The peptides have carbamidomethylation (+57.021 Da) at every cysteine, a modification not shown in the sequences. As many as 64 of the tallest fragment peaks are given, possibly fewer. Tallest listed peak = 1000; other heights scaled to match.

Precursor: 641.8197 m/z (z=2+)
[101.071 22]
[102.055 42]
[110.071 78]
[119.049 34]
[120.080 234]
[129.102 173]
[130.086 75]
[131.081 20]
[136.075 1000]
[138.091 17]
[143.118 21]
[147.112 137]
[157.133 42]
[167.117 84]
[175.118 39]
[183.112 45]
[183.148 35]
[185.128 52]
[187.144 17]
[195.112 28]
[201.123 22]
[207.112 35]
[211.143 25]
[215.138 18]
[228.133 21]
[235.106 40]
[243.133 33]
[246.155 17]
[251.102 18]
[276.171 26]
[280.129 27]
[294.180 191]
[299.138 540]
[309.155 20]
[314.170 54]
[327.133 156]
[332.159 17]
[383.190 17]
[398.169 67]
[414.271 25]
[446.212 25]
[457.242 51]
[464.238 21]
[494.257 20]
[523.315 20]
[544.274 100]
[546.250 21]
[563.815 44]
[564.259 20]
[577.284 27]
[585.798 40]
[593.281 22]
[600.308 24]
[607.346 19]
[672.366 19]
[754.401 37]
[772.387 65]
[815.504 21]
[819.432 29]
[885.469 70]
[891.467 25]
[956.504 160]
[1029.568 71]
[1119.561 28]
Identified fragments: 147.112: y1 +K | 294.180: y2 +F | 457.242: y3 +Y | 544.274: y4 +S | 772.387: y6 +EV | 885.469: y7 +L | 956.504: y8 +A | 1119.561: y9 +Y | 327.133: b2 +YY | 398.169: b3 +A | 129.102: y1-18 | 130.086: y1-17 | 276.171: y2-18 | 299.138: a2 | 157.133: AL-28 internal | 185.128: AL internal | 207.112: YA-28 internal | 215.138: LE-28 internal | 235.106: YA internal | 243.133: LE internal | 251.102: SY internal | 314.170: ALE internal | 102.055: immonium E | 120.080: immonium F | 136.075: immonium Y
Interpretation: YYALEVSYFK
Confidence: secure, 99%
Modifications: none
Elemental formula: C64H87N11O17
Monoisotopic mass: 1281.6281 Da
Error: -2.6 ppm
Backbone bonds with an ion: 8 of 9
Taxon: Homo sapiens
Neutral mass: 1281.625 Da
Residues the ladder does not order: E5-V6

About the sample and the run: The analysed material came from Homo sapiens. The sample: run type: fraction series; strain: MHCC97H; material: cells; health: hepatocellular carcinoma; method: Q Exactive, data-dependent LC-MS/MS. The method of fragmentation was HCD.